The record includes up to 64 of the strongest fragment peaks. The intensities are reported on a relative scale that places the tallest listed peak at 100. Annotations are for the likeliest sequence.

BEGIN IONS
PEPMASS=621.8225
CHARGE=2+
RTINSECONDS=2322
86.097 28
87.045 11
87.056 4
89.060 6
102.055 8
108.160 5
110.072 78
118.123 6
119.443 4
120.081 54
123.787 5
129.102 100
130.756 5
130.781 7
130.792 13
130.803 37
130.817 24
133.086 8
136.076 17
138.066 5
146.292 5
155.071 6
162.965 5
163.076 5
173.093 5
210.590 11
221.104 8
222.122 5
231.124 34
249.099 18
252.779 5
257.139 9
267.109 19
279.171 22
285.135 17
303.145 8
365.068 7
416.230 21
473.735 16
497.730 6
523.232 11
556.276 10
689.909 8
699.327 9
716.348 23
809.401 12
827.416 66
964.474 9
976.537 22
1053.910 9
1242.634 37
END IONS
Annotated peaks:
mz,ion
110.072,H immonium
827.416,b6
120.081,F immonium
1242.634,precursor
86.097,L/I immonium
976.537,y7
279.171,y2
416.230,y3
267.109,b2
249.099,b2-H2O
285.135,internal-HF
473.735,b7-H2O++
809.401,b6-H2O
556.276,b8++
699.327,b5
257.139,internal-HF-CO
964.474,b7
102.055,a1
Suggested sequence: EHFREKHFL (99%)
PTMs: none | Theoretical neutral mass: 1241.6305 Da | Precursor error: -0.1 ppm | Intensity explained: 52% | Backbone bonds with an ion: 5 of 8 | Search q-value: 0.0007 | Protein: E3 ubiquitin-protein ligase ZNF598 (ZNF598, Q86UK7) | Protein positions: 233-241 | Taxon: Homo sapiens | Neutral mass: 1241.630 Da | Residues whose order the peaks leave open: E1-H2, F3-E5

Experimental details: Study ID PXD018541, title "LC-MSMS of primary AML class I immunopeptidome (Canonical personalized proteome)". The biological material was derived from Homo sapiens. Sample conditions: material: leukemic blasts; clinical group: acute myeloid leukemia; extract: MHC class I peptides. Measurement was carried out with no protease digestion. Which instrument? Q Exactive HF.